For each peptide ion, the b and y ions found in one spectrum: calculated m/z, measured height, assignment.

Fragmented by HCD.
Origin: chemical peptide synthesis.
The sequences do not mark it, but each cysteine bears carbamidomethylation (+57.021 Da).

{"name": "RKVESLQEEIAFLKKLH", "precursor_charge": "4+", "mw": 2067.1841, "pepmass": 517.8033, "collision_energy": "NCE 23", "Mz": [357.219, 421.248, 513.314, 549.837, 614.358, 678.388], "y": [400, 200, 1000, 200, 800, 600], "assignment": ["b6(2+)", "b7(2+)", "b4", "y9(2+)", "y10(2+)", "y11(2+)"]}

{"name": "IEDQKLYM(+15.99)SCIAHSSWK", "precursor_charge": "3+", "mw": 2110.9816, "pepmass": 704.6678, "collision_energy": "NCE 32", "Mz": [147.113, 243.134, 322.661, 333.192, 358.180, 420.224, 486.219, 507.256, 611.771, 614.314, 644.315, 693.302, 699.326, 715.352, 727.398, 749.844, 813.892, 828.436, 877.921, 890.462, 935.435, 988.467, 999.956, 1075.499, 1222.534, 1385.598, 1498.682], "y": [680, 1000, 110, 230, 170, 260, 70, 750, 100, 230, 580, 140, 130, 760, 200, 200, 310, 300, 210, 110, 460, 180, 330, 370, 140, 170, 70], "assignment": ["y1", "b2", "y5(2+)", "y2", "y6(2+)", "y3", "b4", "y4", "y10(2+)", "b5", "y5", "y11(2+)", "b11(2+)", "y6", "b6", "y12(2+)", "y13(2+)", "y7", "y14(2+)", "b7", "y15(2+)", "y8", "y16(2+)", "y9", "y10", "y11", "y12"]}

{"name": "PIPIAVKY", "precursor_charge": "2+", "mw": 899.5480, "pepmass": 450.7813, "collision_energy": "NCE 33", "Mz": [182.081, 211.144, 308.197, 310.176, 345.713, 409.245, 480.282, 492.318, 593.366, 690.419, 803.503], "y": [172, 1000, 34, 724, 759, 241, 500, 52, 190, 965, 34], "assignment": ["y1", "b2", "b3", "y2", "y6(2+)", "y3", "y4", "b5", "y5", "y6", "y7"]}

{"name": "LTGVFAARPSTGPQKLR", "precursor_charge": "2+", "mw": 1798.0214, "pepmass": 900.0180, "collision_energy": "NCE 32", "Mz": [175.119, 215.139, 272.160, 288.203, 371.229, 416.298, 570.336, 605.854, 641.409, 698.431, 756.420, 792.952, 799.478, 812.962, 816.473, 843.476, 886.510, 983.563, 1000.557, 1158.627, 1383.738, 1511.833, 1624.917], "y": [590, 90, 70, 50, 90, 50, 50, 50, 60, 100, 100, 70, 70, 210, 290, 60, 40, 1000, 40, 90, 90, 70, 220], "assignment": ["y1", "b2", "b3", "y2", "b4", "y3", "y10(2+)", "y11(2+)", "y5", "y6", "b15(2+)", "y15(2+)", "y7", "b16(2+)", "b8", "y16(2+)", "y8", "y9", "b10", "b12", "b14", "b15", "b16"]}

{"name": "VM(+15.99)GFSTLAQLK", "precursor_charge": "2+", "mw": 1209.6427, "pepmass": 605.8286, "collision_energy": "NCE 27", "Mz": [147.113, 247.111, 260.197, 304.133, 388.255, 451.201, 459.293, 556.294, 572.377, 673.424, 752.365, 760.456, 823.402, 907.525, 951.460, 964.546, 1064.544, 1111.582], "y": [100, 420, 150, 130, 90, 70, 160, 310, 70, 110, 20, 340, 20, 100, 40, 1000, 20, 50], "assignment": ["y1", "b2", "y2", "b3", "y3", "b4", "y4", "y10(2+)", "y5", "y6", "b7", "y7", "b8", "y8", "b9", "y9", "b10", "y10"]}

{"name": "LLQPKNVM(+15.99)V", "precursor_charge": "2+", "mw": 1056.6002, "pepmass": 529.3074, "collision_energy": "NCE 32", "Mz": [118.086, 227.175, 265.122, 352.194, 355.234, 364.190, 397.250, 478.233, 606.328, 694.425, 703.381, 793.493, 831.439, 940.528, 944.523], "y": [50, 330, 150, 20, 140, 30, 10, 40, 80, 50, 1000, 100, 100, 20, 20], "assignment": ["y1", "b2", "y2", "y6(2+)", "b3", "y3", "b7(2+)", "y4", "y5", "b6", "y6", "b7", "y7", "b8", "y8"]}

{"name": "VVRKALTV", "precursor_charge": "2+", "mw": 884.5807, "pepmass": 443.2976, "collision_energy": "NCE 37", "Mz": [118.086, 199.144, 219.134, 277.692, 334.234, 355.245, 384.758, 393.763, 483.340, 531.350, 554.377, 667.461, 687.451, 768.509, 786.520], "y": [510, 190, 1000, 180, 180, 250, 140, 270, 470, 30, 980, 740, 200, 140, 440], "assignment": ["y1", "b2", "y2", "b5(2+)", "b6(2+)", "b3", "b7(2+)", "y7(2+)", "b4", "y5", "b5", "b6", "y6", "b7", "y7"]}